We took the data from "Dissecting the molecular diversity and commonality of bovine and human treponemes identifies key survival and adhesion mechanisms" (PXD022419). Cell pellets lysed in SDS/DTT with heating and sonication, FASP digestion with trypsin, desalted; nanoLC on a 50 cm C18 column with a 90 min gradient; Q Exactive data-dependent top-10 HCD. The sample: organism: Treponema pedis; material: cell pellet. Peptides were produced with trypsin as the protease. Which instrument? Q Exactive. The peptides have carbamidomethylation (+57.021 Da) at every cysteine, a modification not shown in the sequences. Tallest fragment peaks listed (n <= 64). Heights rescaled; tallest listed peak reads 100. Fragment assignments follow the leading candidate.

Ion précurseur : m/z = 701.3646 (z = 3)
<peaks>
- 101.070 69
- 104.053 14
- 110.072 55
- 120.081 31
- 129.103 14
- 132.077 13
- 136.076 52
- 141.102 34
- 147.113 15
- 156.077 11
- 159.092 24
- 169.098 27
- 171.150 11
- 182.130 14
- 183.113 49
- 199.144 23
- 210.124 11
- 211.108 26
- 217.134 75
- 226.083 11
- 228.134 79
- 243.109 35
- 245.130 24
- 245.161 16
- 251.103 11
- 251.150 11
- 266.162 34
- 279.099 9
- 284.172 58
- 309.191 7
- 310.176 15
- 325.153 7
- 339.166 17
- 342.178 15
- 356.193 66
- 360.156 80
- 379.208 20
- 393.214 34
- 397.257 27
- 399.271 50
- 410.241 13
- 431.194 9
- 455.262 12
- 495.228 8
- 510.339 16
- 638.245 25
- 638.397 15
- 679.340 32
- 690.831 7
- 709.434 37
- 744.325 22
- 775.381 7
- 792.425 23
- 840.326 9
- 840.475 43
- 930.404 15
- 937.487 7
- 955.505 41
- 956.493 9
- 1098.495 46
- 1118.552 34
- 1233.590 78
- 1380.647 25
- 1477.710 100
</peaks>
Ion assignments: 147.113 (y1), 284.172 (y2), 397.257 (y3), 510.339 (y4), 638.397 (y5), 709.434 (y6), 840.475 (y7), 955.505 (y8), 1118.552 (y9), 1233.590 (y10), 1380.647 (y11), 690.831 (y11++), 1477.710 (y12), 228.134 (b2), 356.193 (b3), 455.262 (b4), 129.103 (y1-H2O), 266.162 (y2-H2O), 937.487 (y8-H2O), 210.124 (b2-H2O), 211.108 (b2-NH3), 339.166 (b3-NH3), 141.102 (int(AP-CO)), 169.098 (int(AP)), 171.150 (int(VV-CO)), 199.144 (int(VV)), 217.134 (int(PF-CO)), 243.109 (int(NQ)), 245.130 (int(PF)), 251.103 (int(DY-CO)), 251.150 (int(LH)), 279.099 (int(DY)), 342.178 (int(NQV)), 360.156 (int(PFD)), 431.194 (int(APFD)), 638.245 (int(PFDYD)), 101.070 (Imm-Q), 104.053 (Imm-M), 110.072 (Imm-H), 120.081 (Imm-F), 136.076 (Imm-Y)
Interpretation: LNQVVAPFDYDMAQLLHK [0.99]
Modified residues: none; Formula: C96H148N24O27S; Calculated mass: 2101.0666 Da; Bonds covered: 15 of 17; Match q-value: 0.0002; From protein: Coenzyme A disulfide reductase (TPE_2679, S6A585); Position in protein: 185-202; Observed mass: 2101.072 Da; Order not fixed by the main ion series: L1-N2, V5-A6